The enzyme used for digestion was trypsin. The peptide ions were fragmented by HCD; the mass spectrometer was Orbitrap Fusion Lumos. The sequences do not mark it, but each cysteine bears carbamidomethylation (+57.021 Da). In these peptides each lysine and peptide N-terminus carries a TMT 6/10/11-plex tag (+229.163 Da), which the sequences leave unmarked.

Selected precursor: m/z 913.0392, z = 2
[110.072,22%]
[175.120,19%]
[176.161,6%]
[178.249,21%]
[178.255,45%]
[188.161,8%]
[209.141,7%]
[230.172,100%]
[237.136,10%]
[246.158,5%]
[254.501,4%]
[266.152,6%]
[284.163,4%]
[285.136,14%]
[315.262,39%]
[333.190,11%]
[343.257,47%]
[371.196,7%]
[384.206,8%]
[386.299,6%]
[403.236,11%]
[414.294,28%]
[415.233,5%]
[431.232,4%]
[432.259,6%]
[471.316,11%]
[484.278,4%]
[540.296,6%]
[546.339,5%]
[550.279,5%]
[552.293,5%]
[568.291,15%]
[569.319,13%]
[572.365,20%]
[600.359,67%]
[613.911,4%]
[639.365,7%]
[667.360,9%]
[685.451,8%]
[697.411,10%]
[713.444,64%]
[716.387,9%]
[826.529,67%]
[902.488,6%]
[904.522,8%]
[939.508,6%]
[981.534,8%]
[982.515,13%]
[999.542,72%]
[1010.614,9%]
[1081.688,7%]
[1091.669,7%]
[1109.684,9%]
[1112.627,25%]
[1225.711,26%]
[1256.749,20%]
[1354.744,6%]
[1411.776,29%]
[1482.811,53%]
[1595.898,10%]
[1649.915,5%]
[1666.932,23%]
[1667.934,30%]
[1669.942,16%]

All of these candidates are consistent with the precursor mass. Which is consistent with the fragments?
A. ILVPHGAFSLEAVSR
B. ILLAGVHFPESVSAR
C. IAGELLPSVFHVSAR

C fits best. How many b and y ions match? 5 for A, 7 for B and 23 for C.

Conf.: 99%
Fragment ions:
  110.072 imm. H
  175.120 y1
  209.141 internal HV-CO
  230.172 cleaved tag
  237.136 internal HV
  246.158 y2
  266.152 internal PSV-H2O
  284.163 internal PSV
  285.136 internal FH
  315.262 a1
  333.190 y3
  343.257 b1
  371.196 internal AGEL
  384.206 internal VFH
  386.299 a2
  414.294 b2
  415.233 y4-NH3
  431.232 internal PSVF
  432.259 y4
  471.316 b3
  552.293 y5-NH3
  568.291 internal PSVFH
  569.319 y5
  572.365 a4
  600.359 b4
  667.360 internal PSVFHV
  685.451 a5
  697.411 b11^2+
  713.444 b5
  716.387 y6
  826.529 b6
  902.488 y8
  904.522 prec-NH3^2+
  981.534 y9-H2O
  982.515 y9-NH3
  999.542 y9
  1010.614 b8
  1081.688 a9
  1091.669 b9-H2O
  1109.684 b9
  1112.627 y10
  1225.711 y11
  1256.749 b10
  1354.744 y12
  1411.776 y13
  1482.811 y14